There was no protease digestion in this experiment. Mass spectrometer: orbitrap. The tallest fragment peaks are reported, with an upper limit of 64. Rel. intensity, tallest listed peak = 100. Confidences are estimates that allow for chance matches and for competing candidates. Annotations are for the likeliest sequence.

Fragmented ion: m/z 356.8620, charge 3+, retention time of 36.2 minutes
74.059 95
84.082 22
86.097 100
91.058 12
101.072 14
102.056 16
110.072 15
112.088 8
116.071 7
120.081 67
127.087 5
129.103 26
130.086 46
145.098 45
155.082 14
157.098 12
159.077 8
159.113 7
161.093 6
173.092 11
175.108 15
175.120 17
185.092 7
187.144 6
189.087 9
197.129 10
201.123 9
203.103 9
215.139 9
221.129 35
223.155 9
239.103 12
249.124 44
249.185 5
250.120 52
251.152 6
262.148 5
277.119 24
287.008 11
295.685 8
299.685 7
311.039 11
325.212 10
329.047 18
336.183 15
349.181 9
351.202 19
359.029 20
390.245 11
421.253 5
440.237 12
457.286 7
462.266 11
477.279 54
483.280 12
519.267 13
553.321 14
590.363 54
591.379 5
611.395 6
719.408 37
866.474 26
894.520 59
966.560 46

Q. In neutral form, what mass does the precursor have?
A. 1067.564 Da, where the mass equals 3 times (m/z − 1.00728).

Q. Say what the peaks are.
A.
y1++ +K 74.059
y3 +SR 390.245
y4 +S 477.279
y5 +L 590.363
y5++ 295.685
y6 +E 719.408
y7 +F 866.474
b2 +TT 203.103
y1-H2O 129.103
y1-NH3 130.086
y6-H2O++ 351.202
b2-H2O 185.092
a2 175.108
int(LS) 201.123
int(TF-CO) 221.129
int(TF) 249.124
int(FE) 277.119
imm(K-NH3) 84.082
imm(L/I) 86.097
imm(E) 102.056
imm(R-NH3) 112.088
imm(F) 120.081

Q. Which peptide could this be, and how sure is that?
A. TTFELSSRK (almost certain, 99%)

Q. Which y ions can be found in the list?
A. y1, y3, y4, y5, y6 and y7.

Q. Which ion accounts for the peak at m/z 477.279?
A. The peak at m/z 477.279 is the ion y4, which here means the last 4 residues (SSRK), charge 1+.

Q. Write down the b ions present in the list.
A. b2.